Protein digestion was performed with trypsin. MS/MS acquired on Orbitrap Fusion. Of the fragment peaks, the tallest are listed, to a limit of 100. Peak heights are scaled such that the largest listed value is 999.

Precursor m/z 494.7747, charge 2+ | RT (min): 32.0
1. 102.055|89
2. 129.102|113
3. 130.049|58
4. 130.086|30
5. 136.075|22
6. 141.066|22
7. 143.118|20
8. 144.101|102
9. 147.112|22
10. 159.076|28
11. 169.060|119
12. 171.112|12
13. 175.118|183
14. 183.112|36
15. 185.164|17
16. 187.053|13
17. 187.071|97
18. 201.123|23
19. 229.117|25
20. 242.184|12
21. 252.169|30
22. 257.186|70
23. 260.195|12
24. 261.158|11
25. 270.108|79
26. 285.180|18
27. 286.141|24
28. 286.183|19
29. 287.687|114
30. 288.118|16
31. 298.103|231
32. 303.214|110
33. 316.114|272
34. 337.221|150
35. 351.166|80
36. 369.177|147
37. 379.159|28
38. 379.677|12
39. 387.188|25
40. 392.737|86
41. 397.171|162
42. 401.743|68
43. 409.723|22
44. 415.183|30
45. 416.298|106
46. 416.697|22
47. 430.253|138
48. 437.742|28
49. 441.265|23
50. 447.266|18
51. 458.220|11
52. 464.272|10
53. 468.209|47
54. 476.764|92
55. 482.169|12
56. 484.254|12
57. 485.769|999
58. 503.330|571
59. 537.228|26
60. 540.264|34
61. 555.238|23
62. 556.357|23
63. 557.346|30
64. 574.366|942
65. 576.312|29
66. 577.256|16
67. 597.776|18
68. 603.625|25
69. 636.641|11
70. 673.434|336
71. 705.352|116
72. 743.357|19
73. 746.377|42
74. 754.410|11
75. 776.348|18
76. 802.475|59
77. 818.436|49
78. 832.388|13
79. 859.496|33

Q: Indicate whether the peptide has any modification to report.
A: No, there is none to report.

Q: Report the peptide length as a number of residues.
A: The peptide has 9 residues.

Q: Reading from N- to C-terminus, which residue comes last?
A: The residue is arginine (R).

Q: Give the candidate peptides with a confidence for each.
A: EGEVASIKR, 99%

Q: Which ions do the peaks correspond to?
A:
y_1	175.12
y_2	303.21
y_3	416.30
y_4	503.33
y_4++	252.17
y_5	574.37
y_5++	287.69
y_6	673.43
y_6++	337.22
y_7	802.48
y_7++	401.74
y_8	859.50
y_8++	430.25
b_2	187.07
b_3	316.11
b_4	415.18
y_5-H2O	556.36
y_5-NH3	557.35
y_7-H2O++	392.74
b_2-H2O	169.06
b_3-H2O	298.10
b_4-H2O	397.17
b_5-H2O	468.21
b_6-H2O	555.24
a_1	102.06
a_2	159.08
a_3	288.12
a_4	387.19
precursor-H2O++	485.77
internal-VA-CO	143.12
internal-VA	171.11
internal-SI-H2O	183.11
internal-SI	201.12
internal-EV	229.12
internal-IK	242.18
internal-GEV	286.14